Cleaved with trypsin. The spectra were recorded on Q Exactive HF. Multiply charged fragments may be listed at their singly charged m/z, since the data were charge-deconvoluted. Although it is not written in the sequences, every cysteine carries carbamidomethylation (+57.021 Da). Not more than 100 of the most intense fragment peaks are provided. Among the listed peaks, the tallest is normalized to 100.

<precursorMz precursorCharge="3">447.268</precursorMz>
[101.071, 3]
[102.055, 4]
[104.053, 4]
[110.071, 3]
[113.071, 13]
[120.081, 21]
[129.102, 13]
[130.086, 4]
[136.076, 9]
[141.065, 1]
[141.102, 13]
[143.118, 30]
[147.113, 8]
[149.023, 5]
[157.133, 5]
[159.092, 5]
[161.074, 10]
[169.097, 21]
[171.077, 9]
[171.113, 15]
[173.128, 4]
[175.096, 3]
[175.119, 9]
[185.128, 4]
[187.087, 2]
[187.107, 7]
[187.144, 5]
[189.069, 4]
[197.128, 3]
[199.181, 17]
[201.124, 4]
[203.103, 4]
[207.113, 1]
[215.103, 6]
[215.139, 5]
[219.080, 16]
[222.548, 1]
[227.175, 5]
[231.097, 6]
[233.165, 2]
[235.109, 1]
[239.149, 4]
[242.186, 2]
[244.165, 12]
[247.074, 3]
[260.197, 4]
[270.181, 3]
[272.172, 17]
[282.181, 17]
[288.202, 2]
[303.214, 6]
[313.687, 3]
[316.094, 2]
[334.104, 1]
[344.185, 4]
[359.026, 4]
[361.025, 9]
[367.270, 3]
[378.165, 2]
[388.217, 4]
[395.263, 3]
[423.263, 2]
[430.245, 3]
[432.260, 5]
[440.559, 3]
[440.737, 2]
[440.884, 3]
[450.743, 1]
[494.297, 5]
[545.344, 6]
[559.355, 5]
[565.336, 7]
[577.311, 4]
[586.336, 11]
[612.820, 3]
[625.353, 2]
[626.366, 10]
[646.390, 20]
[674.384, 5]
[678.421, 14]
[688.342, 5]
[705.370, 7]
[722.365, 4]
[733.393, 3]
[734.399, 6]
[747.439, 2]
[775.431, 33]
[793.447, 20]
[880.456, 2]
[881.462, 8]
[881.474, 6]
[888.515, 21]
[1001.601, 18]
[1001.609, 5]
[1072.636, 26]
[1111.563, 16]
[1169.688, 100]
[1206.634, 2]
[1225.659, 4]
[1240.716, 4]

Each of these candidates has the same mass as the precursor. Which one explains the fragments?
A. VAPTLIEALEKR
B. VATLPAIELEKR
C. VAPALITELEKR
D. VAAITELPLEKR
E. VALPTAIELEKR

Option: C; peptide: VAPALITELEKR. Matched b and y ions by option: 8 for A, 8 for B, 13 for C, 7 for D and 8 for E.

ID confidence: 0.99
Assignments: 102.055 = imm. E, 143.118 = a2, 171.113 = b2, 175.119 = y1, 282.181 = int(PAL), 303.214 = y2, 388.217 = y6++, 395.263 = int(PALI), 432.260 = y3, 545.344 = y4, 625.353 = int(PALITE), 674.384 = y5, 775.431 = y6, 888.515 = y7, 1001.601 = y8, 1072.636 = y9, 1169.688 = y10, 1240.716 = y11